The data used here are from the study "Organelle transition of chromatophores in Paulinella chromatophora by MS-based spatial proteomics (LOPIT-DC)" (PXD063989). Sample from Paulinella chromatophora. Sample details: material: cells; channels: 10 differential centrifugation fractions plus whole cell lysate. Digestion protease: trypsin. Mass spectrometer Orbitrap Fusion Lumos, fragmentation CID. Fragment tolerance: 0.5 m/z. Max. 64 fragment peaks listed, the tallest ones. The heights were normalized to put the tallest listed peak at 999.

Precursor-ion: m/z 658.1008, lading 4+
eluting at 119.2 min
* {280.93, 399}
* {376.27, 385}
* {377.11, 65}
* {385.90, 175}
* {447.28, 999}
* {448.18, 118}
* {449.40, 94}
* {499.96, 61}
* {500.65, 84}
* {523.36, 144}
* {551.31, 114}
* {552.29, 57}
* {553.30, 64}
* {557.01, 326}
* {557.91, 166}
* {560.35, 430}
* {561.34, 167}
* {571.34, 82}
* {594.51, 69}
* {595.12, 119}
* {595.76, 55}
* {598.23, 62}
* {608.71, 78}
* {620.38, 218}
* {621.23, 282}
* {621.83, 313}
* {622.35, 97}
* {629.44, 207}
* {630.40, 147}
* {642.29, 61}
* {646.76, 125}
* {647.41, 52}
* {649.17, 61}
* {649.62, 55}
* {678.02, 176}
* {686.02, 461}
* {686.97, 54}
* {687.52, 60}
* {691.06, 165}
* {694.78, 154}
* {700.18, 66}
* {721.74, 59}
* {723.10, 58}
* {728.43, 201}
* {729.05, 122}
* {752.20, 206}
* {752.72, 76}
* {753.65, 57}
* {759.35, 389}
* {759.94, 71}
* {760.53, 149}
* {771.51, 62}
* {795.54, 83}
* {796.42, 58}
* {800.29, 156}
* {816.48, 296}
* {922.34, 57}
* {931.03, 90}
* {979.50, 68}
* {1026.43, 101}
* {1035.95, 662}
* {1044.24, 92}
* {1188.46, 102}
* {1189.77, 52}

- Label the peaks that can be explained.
  y1 at 376.27 | y2 at 447.28 | y3 at 560.35 | y3 2+ at 280.93 | y5 2+ at 385.90 | y8 2+ at 557.01 | y9 2+ at 621.83 | y10 2+ at 678.02 | y11 2+ at 721.74 | b4 at 800.29 | b8 at 1188.46 | b10 2+ at 694.78 | b11 2+ at 759.35 | b16 2+ at 1035.95 | b9-H2O 2+ at 629.44 | b10-H2O 2+ at 686.02 | b6-H2O or b16-H2O 2+ at 1026.43 | y1 13C at 377.11 | y2 13C at 448.18 | y3 13C at 561.34

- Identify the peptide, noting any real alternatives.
  #1 (tmt)-YYEDPFGSSLEINDPIIAK(tmt) | 99%